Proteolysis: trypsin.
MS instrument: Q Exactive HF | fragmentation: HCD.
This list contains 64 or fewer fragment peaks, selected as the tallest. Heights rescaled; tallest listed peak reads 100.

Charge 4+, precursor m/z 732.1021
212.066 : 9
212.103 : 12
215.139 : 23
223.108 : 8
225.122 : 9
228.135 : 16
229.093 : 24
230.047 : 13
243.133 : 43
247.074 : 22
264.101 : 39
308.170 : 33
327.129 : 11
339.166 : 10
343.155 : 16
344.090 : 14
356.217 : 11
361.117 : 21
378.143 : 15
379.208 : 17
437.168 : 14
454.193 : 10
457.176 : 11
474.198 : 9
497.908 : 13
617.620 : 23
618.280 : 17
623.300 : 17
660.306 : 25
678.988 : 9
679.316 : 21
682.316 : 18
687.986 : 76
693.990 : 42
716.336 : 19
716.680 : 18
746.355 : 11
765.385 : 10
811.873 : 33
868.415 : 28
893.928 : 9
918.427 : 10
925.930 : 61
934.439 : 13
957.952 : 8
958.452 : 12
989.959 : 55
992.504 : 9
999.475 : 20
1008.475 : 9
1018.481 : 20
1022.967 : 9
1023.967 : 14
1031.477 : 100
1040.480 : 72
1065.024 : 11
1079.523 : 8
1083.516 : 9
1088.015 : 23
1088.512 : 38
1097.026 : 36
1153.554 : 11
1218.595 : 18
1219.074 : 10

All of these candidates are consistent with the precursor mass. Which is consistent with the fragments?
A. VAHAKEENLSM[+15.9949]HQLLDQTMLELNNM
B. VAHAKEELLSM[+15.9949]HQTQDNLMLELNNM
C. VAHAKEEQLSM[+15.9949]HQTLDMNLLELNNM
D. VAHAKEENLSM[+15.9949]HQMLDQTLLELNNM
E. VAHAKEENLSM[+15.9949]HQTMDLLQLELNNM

Candidate D, VAHAKEENLSM[+15.9949]HQMLDQTLLELNNM. Matched b and y ions by option: 12 for A, 7 for B, 9 for C, 19 for D and 12 for E.

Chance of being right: 90%
Other possibilities: VAHAKEENLSMHQM[+15.9949]LDQTLLELNNM (confidence 10%)
Identified fragments, assuming the first: 264.101 y2+, 378.143 y3+, 308.170 b3+, 379.208 b4+, 765.385 b7+, 992.504 b9+, 682.316 b12++, 746.355 b13++, 497.908 b13+++, 811.873 b14++, 868.415 b15++, 925.930 b16++, 617.620 b16+++, 989.959 b17++, 660.306 b17+++, 1040.480 b18++, 693.990 b18+++, 1097.026 b19++, 1153.554 b20++, 247.074 y2-NH3+, 361.117 y3-NH3+, 474.198 y4-NH3+, 716.336 y6-NH3+, 1031.477 b18-H2O++, 1088.015 b19-H2O++, 1088.512 b19-NH3++, 215.139 int(TL), 225.122 int(LE-H2O), 228.135 int(NL), 229.093 int(NN), 243.133 int(LE), 356.217 int(LLE)